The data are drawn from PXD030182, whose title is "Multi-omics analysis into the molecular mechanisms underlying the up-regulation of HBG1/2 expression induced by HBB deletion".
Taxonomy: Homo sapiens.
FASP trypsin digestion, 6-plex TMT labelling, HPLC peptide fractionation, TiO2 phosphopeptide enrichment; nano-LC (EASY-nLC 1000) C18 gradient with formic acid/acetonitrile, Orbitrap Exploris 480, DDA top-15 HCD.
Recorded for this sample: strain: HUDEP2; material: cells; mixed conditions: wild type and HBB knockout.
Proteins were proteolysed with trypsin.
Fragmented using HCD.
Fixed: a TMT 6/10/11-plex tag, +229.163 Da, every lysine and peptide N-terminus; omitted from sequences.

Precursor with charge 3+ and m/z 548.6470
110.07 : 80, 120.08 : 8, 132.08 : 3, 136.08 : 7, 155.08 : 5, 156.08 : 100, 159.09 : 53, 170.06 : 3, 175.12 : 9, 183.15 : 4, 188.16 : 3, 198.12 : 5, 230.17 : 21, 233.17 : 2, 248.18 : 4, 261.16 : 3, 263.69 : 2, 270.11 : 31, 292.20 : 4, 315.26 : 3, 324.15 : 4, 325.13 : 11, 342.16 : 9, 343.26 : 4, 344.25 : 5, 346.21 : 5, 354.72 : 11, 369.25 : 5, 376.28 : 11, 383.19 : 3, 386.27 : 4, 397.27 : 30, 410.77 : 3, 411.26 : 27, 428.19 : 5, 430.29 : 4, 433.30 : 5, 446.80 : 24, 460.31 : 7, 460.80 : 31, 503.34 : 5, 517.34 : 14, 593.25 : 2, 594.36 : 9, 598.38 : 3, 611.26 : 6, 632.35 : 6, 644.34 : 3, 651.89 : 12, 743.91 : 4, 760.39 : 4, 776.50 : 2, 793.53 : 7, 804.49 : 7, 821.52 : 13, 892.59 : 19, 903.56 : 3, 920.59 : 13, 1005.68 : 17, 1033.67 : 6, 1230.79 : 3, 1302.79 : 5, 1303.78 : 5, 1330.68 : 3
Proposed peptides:
* RPAGPLVLPGDWH - 0.99
Modifications: only the fixed ones
Molecular formula: C74[13C]4H119N20[15N]O18
Calculated monoisotopic mass: 1642.9147 Da
Bond coverage: 7 of 12
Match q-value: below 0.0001
Protein match: Isoform 2 of Kinesin-like protein KIF18B (KIF18B, Q86Y91-6)
Residues: 821-833
Organism: Homo sapiens
Precursor neutral mass: 1642.919 Da
Order not shown by the fragments: P2-P5, P9-D11
Peaks accounted for: 156.08 is y(1); 342.16 is y(2); 611.26 is y(5); 386.27 is b(1); 354.72 is b(5)++; 821.52 is b(6); 411.26 is b(6)++; 920.59 is b(7); 460.80 is b(7)++; 1033.67 is b(8); 517.34 is b(8)++; 651.89 is b(11)++; 324.15 is y(2)-H2O; 593.25 is y(5)-H2O; 594.36 is b(4)-NH3; 346.21 is b(5)-NH3++; 804.49 is b(6)-NH3; 903.56 is b(7)-NH3; 793.53 is a(6); 892.59 is a(7); 1005.68 is a(8); 155.08 is int GP; 270.11 is int PGD; 383.19 is int LPGD; 110.07 is immonium H; 159.09 is immonium W; 230.17 is tag ion